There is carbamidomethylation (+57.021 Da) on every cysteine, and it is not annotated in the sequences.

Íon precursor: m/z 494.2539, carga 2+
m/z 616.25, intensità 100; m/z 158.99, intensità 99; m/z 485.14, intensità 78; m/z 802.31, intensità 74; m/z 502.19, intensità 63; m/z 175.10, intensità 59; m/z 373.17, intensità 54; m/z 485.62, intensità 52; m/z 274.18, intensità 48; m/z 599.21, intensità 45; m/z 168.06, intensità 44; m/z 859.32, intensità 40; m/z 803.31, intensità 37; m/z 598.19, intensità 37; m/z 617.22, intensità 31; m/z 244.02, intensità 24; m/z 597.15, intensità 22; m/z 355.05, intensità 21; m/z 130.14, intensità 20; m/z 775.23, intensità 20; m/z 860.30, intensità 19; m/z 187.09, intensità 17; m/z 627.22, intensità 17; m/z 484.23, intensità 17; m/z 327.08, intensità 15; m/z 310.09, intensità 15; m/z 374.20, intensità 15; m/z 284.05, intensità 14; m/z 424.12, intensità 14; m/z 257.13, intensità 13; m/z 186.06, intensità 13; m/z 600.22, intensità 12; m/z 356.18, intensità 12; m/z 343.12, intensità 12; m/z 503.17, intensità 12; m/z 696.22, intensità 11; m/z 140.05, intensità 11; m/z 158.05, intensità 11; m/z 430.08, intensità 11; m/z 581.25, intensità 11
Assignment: QGWNEVVR
Posterior probability: 0.99
Runners-up: nothing close
Elemental formula: C43H66N14O13; Intensity explained: 75%; Backbone bonds with an ion: 7 of 7; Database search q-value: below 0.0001; Source protein: Aminopeptidase N (Tery_0295, Q119P9); Position in protein: 706-713; Organism: Trichodesmium erythraeum; Measured neutral mass: 986.493 Da; Order not shown by the fragments: none
Annotation:
  158.05 a2 or y1-NH3
  158.99 Imm-W
  168.06 b2-H2O
  175.10 y1
  186.06 b2
  257.13 y2-NH3
  274.18 y2
  355.05 b3-NH3
  373.17 y3
  374.20 y3 iso1
  430.08 y7²⁺
  484.23 y4-H2O
  485.14 prec-H2O²⁺
  502.19 y4
  503.17 y4 iso1
  597.15 b5-H2O
  598.19 b5-NH3
  616.25 y5
  617.22 y5 iso1
  696.22 b6-H2O
  802.31 y6
  803.31 y6 iso1
  859.32 y7
  860.30 y7 iso1

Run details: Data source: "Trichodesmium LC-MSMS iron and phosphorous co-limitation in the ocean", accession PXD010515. The material is from Trichodesmium erythraeum IMS101. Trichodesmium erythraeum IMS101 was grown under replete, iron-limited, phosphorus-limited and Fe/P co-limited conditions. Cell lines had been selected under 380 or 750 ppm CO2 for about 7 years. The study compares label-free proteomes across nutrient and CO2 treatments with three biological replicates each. Recorded for this sample: strain: IMS101. Proteolysis was carried out with trypsin. These spectra were measured on Orbitrap Fusion. MS2 resolution: low (0.5 m/z tolerance).